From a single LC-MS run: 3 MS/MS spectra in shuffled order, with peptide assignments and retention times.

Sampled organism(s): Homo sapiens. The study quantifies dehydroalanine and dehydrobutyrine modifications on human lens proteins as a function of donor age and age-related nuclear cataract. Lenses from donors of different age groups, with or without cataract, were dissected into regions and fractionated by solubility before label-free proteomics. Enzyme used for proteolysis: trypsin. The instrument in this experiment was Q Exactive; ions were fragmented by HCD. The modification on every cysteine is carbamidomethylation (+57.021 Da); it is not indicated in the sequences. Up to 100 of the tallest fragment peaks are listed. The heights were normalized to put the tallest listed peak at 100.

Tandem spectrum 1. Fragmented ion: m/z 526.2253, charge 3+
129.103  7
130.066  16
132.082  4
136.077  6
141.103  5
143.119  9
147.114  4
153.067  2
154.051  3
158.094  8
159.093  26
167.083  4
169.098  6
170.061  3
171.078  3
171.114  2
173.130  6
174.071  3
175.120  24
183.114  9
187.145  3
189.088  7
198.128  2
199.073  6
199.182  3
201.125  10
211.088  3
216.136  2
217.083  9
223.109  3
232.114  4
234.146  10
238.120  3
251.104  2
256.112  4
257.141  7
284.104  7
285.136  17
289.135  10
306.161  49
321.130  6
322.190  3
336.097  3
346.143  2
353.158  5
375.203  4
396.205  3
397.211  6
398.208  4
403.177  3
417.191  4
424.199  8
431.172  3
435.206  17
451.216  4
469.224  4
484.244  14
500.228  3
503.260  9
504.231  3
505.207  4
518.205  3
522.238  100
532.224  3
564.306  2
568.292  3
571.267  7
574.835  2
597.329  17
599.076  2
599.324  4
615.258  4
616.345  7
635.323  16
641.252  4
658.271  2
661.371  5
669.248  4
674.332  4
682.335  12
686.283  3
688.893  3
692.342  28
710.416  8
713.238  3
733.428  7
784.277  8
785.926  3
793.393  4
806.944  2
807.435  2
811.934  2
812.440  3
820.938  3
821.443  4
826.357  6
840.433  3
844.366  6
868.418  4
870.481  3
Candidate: APS(ph)WFDTGLSEMR
Confidence: confident, 98%
Lower-ranked matches: none
Annotated peaks: [(141.103, "a2"), (143.119, "int. GL-CO"), (158.094, "y1-NH3"), (159.093, "Imm-W"), (169.098, "b2"), (171.114, "int. GL"), (173.130, "int. LS-CO"), (175.120, "y1"), (183.114, "int. LS-H2O"), (189.088, "int. DT-CO"), (199.073, "int. DT-H2O"), (201.125, "int. LS"), (217.083, "int. DT"), (238.120, "b3-H3PO4"), (289.135, "y2-NH3"), (306.161, "y2"), (336.097, "b3"), (417.191, "y3-H2O"), (424.199, "b4-H3PO4"), (435.206, "y3"), (504.231, "y4-H2O"), (505.207, "y4-NH3"), (522.238, "y4"), (571.267, "b5-H3PO4"), (635.323, "y5"), (641.252, "a5"), (669.248, "b5"), (674.332, "y6-H2O"), (692.342, "y6"), (713.238, "int. PS(ph)WFD"), (784.277, "b6"), (793.393, "y7"), (844.366, "b8-H3PO4")]
RT: 43.0 min

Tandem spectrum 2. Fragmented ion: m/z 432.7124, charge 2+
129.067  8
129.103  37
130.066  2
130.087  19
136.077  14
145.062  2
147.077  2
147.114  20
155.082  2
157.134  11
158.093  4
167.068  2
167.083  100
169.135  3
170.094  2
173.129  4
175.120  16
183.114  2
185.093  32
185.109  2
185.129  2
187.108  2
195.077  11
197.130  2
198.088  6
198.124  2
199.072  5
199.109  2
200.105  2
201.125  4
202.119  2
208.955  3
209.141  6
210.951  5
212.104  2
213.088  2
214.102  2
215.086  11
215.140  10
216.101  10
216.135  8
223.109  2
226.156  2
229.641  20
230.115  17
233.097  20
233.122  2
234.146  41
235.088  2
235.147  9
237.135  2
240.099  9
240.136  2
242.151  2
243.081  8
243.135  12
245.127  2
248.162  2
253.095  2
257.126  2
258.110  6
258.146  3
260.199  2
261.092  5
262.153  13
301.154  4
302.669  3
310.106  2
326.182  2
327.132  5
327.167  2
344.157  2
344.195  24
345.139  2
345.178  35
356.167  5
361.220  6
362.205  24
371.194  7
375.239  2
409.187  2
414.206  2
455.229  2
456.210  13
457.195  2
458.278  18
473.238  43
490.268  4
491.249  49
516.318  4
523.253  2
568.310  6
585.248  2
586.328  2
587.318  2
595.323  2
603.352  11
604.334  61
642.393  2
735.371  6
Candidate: EMLQ(deam)QSK
Confidence: confident, 99%
Lower-ranked matches: none
Annotated peaks: [(129.103, "y1-H2O"), (130.087, "y1-NH3"), (147.114, "y1"), (198.088, "int. QS-H2O"), (215.140, "int. LQ(deam)-CO"), (216.101, "int. QS"), (216.135, "y2-H2O"), (230.115, "int. Q(deam)Q-CO"), (233.097, "a2"), (234.146, "y2"), (243.081, "b2-H2O"), (243.135, "int. LQ(deam)"), (258.110, "int. Q(deam)Q"), (261.092, "b2"), (302.669, "y5++"), (344.195, "y3-H2O"), (345.178, "y3-NH3"), (356.167, "b3-H2O"), (362.205, "y3"), (371.194, "int. LQ(deam)Q"), (473.238, "y4-H2O"), (491.249, "y4"), (586.328, "y5-H2O"), (604.334, "y5"), (735.371, "y6")]
RT: 17.3 min

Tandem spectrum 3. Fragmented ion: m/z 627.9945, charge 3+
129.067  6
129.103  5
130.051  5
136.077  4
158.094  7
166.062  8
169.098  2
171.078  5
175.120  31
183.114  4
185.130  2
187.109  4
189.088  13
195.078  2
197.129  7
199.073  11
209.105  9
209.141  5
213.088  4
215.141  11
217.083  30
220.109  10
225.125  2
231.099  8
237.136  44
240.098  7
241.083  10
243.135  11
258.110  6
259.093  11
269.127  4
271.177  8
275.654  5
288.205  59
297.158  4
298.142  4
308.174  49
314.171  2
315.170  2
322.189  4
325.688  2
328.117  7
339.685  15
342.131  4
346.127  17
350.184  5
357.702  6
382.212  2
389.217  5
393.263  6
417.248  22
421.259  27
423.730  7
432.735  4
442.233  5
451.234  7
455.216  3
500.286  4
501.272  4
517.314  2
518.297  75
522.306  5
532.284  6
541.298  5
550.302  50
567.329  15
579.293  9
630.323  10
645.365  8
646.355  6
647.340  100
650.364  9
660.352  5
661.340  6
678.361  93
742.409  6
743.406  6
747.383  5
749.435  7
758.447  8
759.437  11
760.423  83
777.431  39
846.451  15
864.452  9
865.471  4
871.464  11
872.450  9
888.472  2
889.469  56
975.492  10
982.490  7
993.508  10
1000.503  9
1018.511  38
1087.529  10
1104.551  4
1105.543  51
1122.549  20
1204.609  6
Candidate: VHALEQVSQ(deam)ELETQ(deam)LR
Confidence: confident, 99%
Lower-ranked matches: none
Annotated peaks: [(158.094, "y1-NH3"), (169.098, "int. VS-H2O"), (175.120, "y1"), (185.130, "int. AL"), (187.109, "int. VS"), (189.088, "int. SQ(deam)-CO"), (199.073, "int. SQ(deam)-H2O"), (209.105, "int. HA"), (209.141, "a2"), (213.088, "int. ET-H2O"), (215.141, "int. LE-CO"), (217.083, "int. SQ(deam)"), (225.125, "int. LE-H2O"), (231.099, "int. ET"), (237.136, "b2"), (240.098, "int. EQ-H2O"), (241.083, "int. Q(deam)E-H2O"), (243.135, "int. LE"), (258.110, "int. EQ"), (259.093, "int. Q(deam)E"), (271.177, "y2-NH3"), (275.654, "b5++"), (288.205, "y2"), (308.174, "b3"), (314.171, "int. ALE"), (315.170, "y5-H2O++"), (322.189, "int. HAL"), (328.117, "int. SQ(deam)E-H2O"), (339.685, "b6++"), (346.127, "int. SQ(deam)E"), (389.217, "b7++"), (393.263, "a4"), (417.248, "y3"), (421.259, "b4"), (423.730, "b8-H2O++"), (432.735, "b8++"), (442.233, "int. ALEQ"), (451.234, "int. HALE"), (500.286, "y4-H2O"), (501.272, "y4-NH3"), (518.297, "y4"), (522.306, "a5"), (550.302, "b5"), (647.340, "y5"), (650.364, "a6"), (660.352, "b6-H2O"), (661.340, "b6-NH3"), (678.361, "b6"), (742.409, "y6-H2O"), (749.435, "a7"), (760.423, "y6"), (777.431, "b7"), (846.451, "b8-H2O"), (871.464, "y7-H2O"), (872.450, "y7-NH3"), (889.469, "y7"), (975.492, "b9-H2O"), (993.508, "b9"), (1000.503, "y8-H2O"), (1018.511, "y8"), (1087.529, "y9-H2O"), (1105.543, "y9"), (1122.549, "b10"), (1204.609, "y10")]
RT: 42.0 min